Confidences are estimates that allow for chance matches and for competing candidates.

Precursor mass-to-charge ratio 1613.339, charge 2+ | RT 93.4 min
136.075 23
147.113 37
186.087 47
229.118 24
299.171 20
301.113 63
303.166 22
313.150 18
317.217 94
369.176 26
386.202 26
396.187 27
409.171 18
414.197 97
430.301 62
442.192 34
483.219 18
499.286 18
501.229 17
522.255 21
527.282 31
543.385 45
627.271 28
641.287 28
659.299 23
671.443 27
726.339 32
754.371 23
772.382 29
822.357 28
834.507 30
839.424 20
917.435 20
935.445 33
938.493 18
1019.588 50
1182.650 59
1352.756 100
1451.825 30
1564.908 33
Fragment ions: 147.113 (y1 +K) | 317.217 (y3 +GI) | 430.301 (y4 +L) | 543.385 (y5 +L) | 671.443 (y6 +Q) | 834.507 (y7 +Y) | 1019.588 (y9 +GQ) | 1182.650 (y10 +Y) | 1352.756 (y12 +GI) | 1451.825 (y13 +V) | 1564.908 (y14 +L) | 229.118 (b2 +LD) | 414.197 (b4 +GQ) | 527.282 (b5 +I) | 772.382 (b8 +SSA) | 935.445 (b9 +Y) | 396.187 (b4-18) | 754.371 (b8-18) | 917.435 (b9-18) | 386.202 (a4) | 499.286 (a5) | 186.087 (internal-GQ) | 299.171 (internal-GQI) | 301.113 (internal-DGQ) | 313.150 (internal-PSQ) | 409.171 (internal-SSAY) | 442.192 (internal-PSQE) | 627.271 (internal-PSQEGQ) | 136.075 (imm(Y))
Shortlist:
- LDGQISSAYPSQEGQVLVGIYGQYQLLGIK with an M+1 precursor (probable)
Mods: none
Bond coverage: 16 of 29
Protein's organism: Homo sapiens
Precursor neutral mass: 3224.663 Da (M+1 peak)

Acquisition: Sample origin: Homo sapiens. Experimental condition: material: saliva; clinical group: healthy; fraction: 6. Proteins were digested with trypsin. Fragmentation was carried out by HCD.